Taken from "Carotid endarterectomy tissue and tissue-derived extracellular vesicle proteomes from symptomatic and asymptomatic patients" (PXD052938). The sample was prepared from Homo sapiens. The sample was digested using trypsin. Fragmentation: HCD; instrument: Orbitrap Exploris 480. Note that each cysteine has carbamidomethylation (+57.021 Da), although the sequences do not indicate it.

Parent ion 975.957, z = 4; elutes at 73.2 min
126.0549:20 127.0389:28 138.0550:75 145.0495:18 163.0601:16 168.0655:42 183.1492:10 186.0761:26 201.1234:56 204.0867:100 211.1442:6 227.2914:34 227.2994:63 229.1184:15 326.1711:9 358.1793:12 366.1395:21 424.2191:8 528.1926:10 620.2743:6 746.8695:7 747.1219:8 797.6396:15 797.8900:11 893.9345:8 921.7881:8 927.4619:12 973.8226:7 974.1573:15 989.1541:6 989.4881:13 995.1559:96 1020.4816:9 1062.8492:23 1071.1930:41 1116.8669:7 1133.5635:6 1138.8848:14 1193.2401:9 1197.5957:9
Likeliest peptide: no reliable match
Measured neutral mass: 3899.799 Da